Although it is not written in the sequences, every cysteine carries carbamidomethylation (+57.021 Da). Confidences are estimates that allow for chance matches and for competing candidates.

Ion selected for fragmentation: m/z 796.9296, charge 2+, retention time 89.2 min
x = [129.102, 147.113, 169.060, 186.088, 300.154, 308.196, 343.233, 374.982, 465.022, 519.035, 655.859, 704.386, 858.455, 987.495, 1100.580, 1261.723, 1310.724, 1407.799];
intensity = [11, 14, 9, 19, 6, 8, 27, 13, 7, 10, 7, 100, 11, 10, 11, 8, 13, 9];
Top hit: GQPPILEGELSEPVK
Probability: 0.99
Next best: none
Modifications: none
Elemental formula: C71H117N17O24
Calculated mass: 1591.8457 Da
Share of listed intensity explained: 84%
Protein: CS domain-containing protein (CHLRE_17g711650v5, A0A2K3CPM2)
Residues: 226-240
Protein's organism: Chlamydomonas reinhardtii
Neutral mass: 1591.845 Da
Residues the ladder does not order: G1-Q2, P4-I5, G8-E12, P13-V14
Ions assigned:
| m/z | ion |
|---|---|
| 129.102 | y1-H2O |
| 147.113 | y1 |
| 169.060 | b2-NH3 |
| 186.088 | b2 |
| 300.154 | int(LEG) |
| 308.196 | int(PPI) |
| 343.233 | y3 |
| 655.859 | y12++ |
| 704.386 | y13++ |
| 858.455 | y8 |
| 987.495 | y9 |
| 1100.580 | y10 |
| 1310.724 | y12 |

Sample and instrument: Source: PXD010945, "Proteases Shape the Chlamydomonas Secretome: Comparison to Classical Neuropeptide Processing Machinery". The sample analysed here came from Chlamydomonas reinhardtii. Soluble secretome of mating Chlamydomonas reinhardtii gametes (plus and minus mixed) was analysed to find proteases and cleaved extracellular matrix proteins such as pherophorins. Proteins were fractionated by SDS-PAGE gel slices and identified by LC-MS/MS. Runs are replicate secretome preparations without a comparison between conditions. Conditions of this sample: material: soluble secretome of mating gametes; extract: SDS-PAGE gel slice, tryptic digest. Cleaved with trypsin. The data come from Orbitrap Fusion.